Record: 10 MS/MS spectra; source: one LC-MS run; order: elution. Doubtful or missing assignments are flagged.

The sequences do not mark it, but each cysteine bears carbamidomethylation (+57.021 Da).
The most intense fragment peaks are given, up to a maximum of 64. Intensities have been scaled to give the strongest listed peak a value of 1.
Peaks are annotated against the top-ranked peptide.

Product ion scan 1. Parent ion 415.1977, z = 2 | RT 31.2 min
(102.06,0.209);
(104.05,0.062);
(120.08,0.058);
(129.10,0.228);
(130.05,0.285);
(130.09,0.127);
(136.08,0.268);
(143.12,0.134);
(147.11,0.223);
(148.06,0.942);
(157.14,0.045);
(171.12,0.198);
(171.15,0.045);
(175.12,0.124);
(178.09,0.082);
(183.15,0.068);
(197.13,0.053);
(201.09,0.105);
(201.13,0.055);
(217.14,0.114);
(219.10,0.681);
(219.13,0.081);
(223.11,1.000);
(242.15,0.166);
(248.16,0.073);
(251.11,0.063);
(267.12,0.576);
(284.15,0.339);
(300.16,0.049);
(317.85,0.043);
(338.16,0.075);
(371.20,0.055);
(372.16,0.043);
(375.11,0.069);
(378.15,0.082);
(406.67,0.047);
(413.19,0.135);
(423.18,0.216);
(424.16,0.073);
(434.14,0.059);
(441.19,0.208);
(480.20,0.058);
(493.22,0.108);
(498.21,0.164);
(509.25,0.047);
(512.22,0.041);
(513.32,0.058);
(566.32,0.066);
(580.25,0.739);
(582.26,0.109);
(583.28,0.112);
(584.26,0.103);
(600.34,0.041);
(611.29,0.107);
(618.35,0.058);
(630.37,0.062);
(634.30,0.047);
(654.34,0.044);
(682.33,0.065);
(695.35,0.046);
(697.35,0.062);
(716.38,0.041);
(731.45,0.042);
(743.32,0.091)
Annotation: none
Peptide: unidentified

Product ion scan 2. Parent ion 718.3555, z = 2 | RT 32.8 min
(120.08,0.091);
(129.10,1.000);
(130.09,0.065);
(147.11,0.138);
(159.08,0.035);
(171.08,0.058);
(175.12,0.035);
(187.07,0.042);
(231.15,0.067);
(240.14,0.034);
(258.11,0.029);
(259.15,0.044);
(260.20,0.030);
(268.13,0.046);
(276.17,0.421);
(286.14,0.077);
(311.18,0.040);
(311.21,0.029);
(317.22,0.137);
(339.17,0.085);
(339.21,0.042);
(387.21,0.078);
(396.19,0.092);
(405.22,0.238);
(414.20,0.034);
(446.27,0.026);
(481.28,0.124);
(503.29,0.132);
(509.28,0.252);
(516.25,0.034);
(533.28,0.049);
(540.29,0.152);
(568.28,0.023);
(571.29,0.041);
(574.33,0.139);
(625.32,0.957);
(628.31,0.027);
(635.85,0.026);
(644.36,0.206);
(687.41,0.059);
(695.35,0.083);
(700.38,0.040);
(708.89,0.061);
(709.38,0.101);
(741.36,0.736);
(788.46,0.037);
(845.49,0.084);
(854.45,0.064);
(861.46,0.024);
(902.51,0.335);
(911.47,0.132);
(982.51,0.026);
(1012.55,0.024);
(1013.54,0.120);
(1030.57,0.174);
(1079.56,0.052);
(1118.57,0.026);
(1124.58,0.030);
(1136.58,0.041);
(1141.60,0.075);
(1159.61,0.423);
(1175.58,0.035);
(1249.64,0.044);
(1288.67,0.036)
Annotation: none
Peptide: unknown

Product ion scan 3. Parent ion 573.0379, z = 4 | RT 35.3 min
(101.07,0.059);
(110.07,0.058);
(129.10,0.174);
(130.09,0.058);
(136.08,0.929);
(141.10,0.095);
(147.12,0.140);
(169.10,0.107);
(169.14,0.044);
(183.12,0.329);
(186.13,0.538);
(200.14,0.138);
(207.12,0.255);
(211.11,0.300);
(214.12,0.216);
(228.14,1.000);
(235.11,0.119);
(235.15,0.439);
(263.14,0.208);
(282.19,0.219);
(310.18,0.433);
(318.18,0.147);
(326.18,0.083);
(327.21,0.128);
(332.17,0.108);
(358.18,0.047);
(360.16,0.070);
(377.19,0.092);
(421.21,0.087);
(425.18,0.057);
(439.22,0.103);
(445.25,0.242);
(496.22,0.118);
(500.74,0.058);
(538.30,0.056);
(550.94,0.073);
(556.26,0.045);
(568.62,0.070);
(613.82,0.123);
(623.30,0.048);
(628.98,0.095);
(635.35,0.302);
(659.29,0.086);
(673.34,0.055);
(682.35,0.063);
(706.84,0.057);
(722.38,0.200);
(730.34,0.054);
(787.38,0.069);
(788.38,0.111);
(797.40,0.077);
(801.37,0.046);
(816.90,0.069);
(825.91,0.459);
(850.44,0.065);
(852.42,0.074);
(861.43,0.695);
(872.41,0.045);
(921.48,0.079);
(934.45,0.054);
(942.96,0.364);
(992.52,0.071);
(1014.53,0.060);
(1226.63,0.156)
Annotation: y1 +K 147.12, y6 730.34, y7 +A 801.37, y8 +A 872.41, y9(2+) +Q 500.74, y14(2+) 816.90, y1-17 130.09, y10-18(2+) 556.26, imm. Y 136.08
Peptide: GLQPFGGIRM(+15.99)SEQAAESYGFK - fairly high, 90%
Modified residues: oxidation on M10; Precursor error: +14.4 ppm; Cleavages seen: 6 of 20

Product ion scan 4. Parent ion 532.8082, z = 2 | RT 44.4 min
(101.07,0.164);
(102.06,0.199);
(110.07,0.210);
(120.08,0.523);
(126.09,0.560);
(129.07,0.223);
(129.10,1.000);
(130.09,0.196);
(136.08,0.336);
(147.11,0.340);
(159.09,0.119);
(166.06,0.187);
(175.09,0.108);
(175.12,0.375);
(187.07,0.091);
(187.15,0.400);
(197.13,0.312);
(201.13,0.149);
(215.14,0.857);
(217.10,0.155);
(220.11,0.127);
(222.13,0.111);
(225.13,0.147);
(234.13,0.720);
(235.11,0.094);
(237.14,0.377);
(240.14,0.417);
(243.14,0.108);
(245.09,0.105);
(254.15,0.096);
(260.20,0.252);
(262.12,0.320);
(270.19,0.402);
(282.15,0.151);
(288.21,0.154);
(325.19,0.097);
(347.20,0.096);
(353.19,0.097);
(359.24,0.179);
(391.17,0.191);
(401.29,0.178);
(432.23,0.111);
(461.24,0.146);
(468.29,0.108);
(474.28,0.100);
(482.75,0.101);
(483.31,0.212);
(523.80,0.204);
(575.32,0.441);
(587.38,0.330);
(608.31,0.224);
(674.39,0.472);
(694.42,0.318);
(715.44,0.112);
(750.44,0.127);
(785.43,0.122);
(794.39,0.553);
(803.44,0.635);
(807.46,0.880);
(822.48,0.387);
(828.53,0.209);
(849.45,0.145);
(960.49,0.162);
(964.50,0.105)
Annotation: y1 +R 175.12, y2 +L 288.21, y3 +I 401.29, y4 +W 587.38, y5 +Y 750.44, y6 +G 807.46, y7(2+) +K 468.29, b2-18 240.14, a1 102.06, precursor-18(2+) 523.80, imm. Y 136.08, imm. W 159.09
Peptide: EKGYWILR - high, 99%
Modified residues: none; Precursor error: +19.1 ppm; Cleavages seen: 7 of 7

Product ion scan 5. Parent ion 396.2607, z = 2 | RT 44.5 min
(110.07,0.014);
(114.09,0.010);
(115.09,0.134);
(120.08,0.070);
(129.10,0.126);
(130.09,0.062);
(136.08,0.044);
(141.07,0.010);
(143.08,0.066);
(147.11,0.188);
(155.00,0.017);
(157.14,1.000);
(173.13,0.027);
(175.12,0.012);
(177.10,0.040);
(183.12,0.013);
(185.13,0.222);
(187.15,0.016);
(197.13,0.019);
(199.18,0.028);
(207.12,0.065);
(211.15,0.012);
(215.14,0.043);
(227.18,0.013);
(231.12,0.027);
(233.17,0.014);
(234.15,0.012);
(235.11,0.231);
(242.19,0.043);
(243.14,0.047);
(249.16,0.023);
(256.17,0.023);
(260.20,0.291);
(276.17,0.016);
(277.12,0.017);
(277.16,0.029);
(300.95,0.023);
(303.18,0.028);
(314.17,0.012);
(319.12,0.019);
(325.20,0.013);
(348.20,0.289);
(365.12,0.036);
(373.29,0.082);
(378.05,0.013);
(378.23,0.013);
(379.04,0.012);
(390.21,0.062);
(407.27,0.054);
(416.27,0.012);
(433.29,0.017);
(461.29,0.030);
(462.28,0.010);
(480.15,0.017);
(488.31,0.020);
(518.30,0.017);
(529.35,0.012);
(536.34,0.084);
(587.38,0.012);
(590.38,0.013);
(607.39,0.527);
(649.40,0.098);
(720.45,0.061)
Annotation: y1 +K 147.11, y2 +L 260.20, y3 +I 373.29, y5 +AY 607.39, b2 +AI 185.13, b3 +A 256.17, y1-18 129.10, y1-17 130.09, y2-18 242.19, a2 157.14, int(IL-28) 199.18, int(AY-28) 207.12, int(IL) 227.18, int(AY) 235.11, int(YI-28) 249.16, int(YI) 277.16, int(IAY) 348.20, imm. Y 136.08
Peptide: AIAYILK - fairly high, 85%
Modified residues: none; Precursor error: +14.6 ppm; Cleavages seen: 5 of 6; Species: Brochothrix thermosphacta

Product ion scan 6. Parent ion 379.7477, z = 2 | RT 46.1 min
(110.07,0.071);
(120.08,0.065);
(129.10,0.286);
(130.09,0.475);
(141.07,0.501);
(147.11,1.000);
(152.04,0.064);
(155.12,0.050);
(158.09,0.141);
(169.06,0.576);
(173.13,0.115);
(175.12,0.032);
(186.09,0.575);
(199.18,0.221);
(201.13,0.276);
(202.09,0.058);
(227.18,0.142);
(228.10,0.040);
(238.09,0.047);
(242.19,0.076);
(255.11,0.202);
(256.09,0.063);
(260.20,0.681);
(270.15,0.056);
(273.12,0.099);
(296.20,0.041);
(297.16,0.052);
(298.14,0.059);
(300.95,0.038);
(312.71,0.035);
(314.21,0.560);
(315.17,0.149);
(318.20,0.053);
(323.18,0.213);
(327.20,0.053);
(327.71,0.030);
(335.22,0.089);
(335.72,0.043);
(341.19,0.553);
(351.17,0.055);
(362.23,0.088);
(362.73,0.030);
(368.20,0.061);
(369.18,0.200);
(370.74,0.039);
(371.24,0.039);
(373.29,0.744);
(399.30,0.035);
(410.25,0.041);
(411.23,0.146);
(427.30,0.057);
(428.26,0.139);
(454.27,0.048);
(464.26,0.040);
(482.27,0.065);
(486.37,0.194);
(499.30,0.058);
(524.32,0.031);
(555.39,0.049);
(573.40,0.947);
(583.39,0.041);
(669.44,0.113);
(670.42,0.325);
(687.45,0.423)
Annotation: y1 +K 147.11, y2 +I 260.20, y3 +L 373.29, y4 +L 486.37, y5 +S 573.40, b2 +GQ 186.09, b3 +S 273.12, y1-18 129.10, y1-17 130.09, y2-18 242.19, y5-18 555.39, b2-17 169.06, b3-18 255.11, b3-17 256.09, b4-18 368.20, b4-17 369.18, b5-17 482.27, a2 158.09, precursor-18(2+) 370.74, precursor-17(2+) 371.24, int(SL-28) 173.13, int(LL-28) 199.18, int(SL) 201.13, int(LL) 227.18, int(SLL-18) 296.20, int(SLL) 314.21, int(SLLI) 427.30
Peptide: GQSLLIK - low, 40%; alternatively GQLSLIK - very low, 5%
The peaks leave doubt about the order of one residue pair.

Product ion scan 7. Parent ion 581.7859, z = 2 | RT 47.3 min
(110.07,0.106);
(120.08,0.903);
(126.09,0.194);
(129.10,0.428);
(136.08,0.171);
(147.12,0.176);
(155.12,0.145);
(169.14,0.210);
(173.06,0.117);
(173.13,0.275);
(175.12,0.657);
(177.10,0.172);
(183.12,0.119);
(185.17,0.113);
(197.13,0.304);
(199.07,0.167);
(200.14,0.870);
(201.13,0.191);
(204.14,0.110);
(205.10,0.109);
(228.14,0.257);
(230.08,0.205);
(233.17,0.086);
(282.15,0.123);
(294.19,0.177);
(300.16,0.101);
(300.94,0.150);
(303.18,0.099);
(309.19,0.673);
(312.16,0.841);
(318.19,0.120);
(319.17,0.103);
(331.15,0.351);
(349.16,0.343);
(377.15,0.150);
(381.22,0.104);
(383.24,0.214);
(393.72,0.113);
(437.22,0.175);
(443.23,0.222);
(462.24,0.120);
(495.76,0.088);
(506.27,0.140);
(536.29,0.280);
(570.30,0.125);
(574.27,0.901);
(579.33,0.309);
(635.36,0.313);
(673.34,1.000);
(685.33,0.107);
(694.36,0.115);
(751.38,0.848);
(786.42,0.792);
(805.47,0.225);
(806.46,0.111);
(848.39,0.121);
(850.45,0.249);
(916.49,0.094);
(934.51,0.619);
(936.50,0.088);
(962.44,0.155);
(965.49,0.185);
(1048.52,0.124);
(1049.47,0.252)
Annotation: y1 +R 175.12, y3 +MH 443.23, y4 +M 574.27, y5 +V 673.34, y6 +L 786.42, y6(2+) 393.72, y8(2+) +GF 495.76, b2 +GD 173.06, b3 +G 230.08, b4 +F 377.15, a4 349.16, int(GFL) 318.19, imm. H 110.07, imm. F 120.08
Peptide: GDGFLVMMHR - fairly high, 95%
Modified residues: none; Precursor error: +12.8 ppm; Cleavages seen: 7 of 9

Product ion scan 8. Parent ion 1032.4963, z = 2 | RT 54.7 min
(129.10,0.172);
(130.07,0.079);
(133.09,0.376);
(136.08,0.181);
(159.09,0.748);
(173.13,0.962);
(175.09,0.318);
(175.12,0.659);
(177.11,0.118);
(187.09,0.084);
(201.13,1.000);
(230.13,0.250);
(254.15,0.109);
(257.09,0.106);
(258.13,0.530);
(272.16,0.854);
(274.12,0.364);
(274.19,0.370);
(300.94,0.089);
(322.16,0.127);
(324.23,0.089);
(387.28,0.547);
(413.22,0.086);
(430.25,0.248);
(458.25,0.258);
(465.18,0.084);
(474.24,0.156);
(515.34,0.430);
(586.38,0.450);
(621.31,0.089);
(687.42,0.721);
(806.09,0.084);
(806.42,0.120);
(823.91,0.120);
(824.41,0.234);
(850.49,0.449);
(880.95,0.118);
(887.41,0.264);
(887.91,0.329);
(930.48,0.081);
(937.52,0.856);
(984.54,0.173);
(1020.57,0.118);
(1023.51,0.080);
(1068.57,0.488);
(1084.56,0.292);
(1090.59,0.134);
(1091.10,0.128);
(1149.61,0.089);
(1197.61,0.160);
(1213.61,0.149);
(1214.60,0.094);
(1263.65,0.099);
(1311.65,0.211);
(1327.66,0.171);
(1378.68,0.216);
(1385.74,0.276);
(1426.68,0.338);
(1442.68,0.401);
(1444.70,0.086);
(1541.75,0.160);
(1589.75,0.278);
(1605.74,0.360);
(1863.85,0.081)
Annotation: none
Peptide: unassigned

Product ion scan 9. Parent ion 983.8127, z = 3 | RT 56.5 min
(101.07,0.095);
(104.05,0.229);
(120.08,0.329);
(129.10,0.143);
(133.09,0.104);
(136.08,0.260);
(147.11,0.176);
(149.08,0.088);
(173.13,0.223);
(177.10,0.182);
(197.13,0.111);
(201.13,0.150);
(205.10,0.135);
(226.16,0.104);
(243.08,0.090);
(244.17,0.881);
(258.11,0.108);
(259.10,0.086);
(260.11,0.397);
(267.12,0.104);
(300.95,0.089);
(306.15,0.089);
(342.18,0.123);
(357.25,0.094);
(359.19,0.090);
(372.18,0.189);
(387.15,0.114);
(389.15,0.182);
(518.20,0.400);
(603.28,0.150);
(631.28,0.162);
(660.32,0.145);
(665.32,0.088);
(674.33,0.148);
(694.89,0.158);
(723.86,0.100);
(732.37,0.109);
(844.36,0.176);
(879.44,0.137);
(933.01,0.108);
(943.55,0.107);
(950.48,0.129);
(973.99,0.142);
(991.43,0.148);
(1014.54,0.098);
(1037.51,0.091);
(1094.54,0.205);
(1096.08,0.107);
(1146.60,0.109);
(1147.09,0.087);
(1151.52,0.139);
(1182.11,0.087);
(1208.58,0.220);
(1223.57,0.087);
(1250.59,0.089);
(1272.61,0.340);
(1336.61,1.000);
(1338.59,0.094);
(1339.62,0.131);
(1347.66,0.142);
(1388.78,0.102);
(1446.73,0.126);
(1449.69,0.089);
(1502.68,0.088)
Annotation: none
Peptide: no reliable match

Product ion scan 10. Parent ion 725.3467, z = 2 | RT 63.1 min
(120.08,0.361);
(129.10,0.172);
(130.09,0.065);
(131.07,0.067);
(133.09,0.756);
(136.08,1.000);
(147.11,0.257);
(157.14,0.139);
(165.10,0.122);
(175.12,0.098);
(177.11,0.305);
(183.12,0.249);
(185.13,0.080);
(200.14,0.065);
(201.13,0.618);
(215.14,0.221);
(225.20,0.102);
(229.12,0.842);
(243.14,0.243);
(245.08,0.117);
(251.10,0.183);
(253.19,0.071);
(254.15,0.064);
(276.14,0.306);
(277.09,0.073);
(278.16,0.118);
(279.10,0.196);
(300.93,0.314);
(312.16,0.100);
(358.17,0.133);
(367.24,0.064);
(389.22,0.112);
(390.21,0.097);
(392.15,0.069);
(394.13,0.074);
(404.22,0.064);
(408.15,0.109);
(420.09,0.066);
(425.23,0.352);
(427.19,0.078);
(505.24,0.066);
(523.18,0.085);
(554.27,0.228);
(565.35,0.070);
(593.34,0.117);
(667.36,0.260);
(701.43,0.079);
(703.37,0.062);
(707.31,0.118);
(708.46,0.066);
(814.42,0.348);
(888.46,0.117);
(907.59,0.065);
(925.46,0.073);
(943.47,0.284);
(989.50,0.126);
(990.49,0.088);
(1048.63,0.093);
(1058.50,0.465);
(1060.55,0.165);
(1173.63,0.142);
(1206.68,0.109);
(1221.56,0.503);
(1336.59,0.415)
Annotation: none
Peptide: unidentified

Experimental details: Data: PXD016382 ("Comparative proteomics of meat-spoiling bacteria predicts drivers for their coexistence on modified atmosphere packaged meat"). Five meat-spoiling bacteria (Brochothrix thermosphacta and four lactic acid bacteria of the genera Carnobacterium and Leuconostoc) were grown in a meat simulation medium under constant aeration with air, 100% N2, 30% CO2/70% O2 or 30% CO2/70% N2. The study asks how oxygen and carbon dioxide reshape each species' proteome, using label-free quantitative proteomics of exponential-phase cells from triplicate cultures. Sample details: material: bacterial cells; medium: meat simulation medium; time: exponential growth phase. Enzyme: trypsin. Mass spectrometer: Q Exactive HF-X. Fragmentation method: HCD.